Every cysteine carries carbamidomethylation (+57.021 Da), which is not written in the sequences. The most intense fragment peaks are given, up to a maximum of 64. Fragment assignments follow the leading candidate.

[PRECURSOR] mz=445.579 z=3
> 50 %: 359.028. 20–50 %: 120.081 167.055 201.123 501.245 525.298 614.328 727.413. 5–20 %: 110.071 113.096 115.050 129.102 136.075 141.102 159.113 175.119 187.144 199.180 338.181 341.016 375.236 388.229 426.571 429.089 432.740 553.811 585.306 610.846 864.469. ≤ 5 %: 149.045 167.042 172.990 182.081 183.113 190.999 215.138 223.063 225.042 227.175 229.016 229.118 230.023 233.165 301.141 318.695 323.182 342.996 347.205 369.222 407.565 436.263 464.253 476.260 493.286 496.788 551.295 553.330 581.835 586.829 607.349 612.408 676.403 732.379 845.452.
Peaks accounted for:
175.119,y1 +R
338.181,y2 +Y
501.245,y3 +Y
614.328,y4 +I
727.413,y5 +L
864.469,y6 +H
432.740,y6++
553.811,y7++ +K(gg)
229.118,b2 +DL
201.123,a2
493.286,internal LK(gg)H
110.071,H immonium
136.075,Y immonium
Rank 1: DLK(gg)HLIYYR - high
Modified residues: a diglycine remnant of ubiquitin on K3
Calculated monoisotopic mass: 1333.7143 Da
Backbone bonds with an ion: 7 of 8
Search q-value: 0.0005
From protein: Pre-mRNA-processing-splicing factor 8 (Prpf8, Q99PV0)
Taxon: Mus musculus
Neutral mass: 1333.715 Da

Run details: The sample was sourced from Mus musculus. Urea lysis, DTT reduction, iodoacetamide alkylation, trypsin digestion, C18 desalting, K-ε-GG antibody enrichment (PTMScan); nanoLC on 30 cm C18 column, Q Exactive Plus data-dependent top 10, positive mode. The sample: material: macrophages; treatment: vehicle (PBS); extract: K-ε-GG ubiquitin remnant peptide enrichment. Protein digestion was performed with trypsin. Peptides were fragmented with HCD.